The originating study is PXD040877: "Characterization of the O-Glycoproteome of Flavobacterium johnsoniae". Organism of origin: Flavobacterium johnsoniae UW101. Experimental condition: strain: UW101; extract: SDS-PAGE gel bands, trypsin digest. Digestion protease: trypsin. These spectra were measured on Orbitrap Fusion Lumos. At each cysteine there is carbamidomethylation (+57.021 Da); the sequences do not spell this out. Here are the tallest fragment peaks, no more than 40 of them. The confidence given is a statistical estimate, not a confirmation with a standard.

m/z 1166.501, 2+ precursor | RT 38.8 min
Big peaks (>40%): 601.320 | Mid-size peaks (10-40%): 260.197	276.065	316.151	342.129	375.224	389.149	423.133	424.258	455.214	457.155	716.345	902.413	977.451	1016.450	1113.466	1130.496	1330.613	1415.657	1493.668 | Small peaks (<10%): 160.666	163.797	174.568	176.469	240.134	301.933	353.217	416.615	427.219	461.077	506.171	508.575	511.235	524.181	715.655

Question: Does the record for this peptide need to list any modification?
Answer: No modification to report.

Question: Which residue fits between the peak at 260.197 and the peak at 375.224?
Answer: It works out to 115.027, which fits aspartate (D) (residue mass 115.027).

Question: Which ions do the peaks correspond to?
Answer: y5 601.32, internal EDP 342.13, internal CD 276.07, y10 1130.50, y2 260.20, y12 1330.61, internal DIC 389.15, y13 1493.67, y9 1016.45, internal CDF 423.13, y6 716.35, internal DPED 457.16, b3 316.15, internal PEDI 455.21, y8 902.41, y3 375.22, y10-NH3 1113.47, internal CDFT 524.18

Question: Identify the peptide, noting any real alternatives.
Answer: SDICDFTYSINNGEDPEDIK
Assignment confidence: 99%

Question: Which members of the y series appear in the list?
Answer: y2, y3, y5, y6, y8, y9, y10, y12 and y13.

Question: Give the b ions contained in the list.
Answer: b3.